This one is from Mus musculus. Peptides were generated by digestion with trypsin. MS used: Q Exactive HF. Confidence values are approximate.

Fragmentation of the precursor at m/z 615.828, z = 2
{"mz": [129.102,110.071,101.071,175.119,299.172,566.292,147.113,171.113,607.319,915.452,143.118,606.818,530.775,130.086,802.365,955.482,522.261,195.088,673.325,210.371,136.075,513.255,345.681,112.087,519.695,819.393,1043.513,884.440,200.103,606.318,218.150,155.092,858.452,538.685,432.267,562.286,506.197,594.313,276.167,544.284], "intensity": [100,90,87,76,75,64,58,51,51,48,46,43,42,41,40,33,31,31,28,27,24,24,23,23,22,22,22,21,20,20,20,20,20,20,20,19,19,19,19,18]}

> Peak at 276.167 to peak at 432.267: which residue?
That is a gap of 156.100, so it matches arginine (R) (residue mass 156.101).

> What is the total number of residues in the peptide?
10 residues.

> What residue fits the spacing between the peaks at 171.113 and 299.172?
The gap amounts to 128.059; the matching residue is glutamine (Q) at residue mass 128.059.

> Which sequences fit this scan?
VAQLEEERTR (99%)

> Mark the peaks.
175.119 y1 | 276.167 y2 | 432.267 y3 | 345.681 y5++ | 819.393 y6 | 530.775 y8++ | 566.292 y9++ | 171.113 b2 | 299.172 b3 | 955.482 b8 | 544.284 y4-NH3 | 673.325 y5-NH3 | 802.365 y6-NH3 | 915.452 y7-NH3 | 1043.513 y8-NH3 | 522.261 y8-NH3++ | 143.118 a2 | 606.818 precursor-H2O++ | 607.319 precursor-NH3++ | 200.103 internal AQ | 101.071 immonium Q | 112.087 immonium R-NH3

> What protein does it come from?
Myosin-14 (Myh14, Q6URW6), residues 903 to 912.

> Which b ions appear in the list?
b2, b3 and b8.

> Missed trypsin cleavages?
The number of missed sites is 1: after R8.

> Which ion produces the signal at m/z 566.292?
m/z 566.292 is assigned as y9++, that is, the last 9 residues (AQLEEERTR), charge 2+.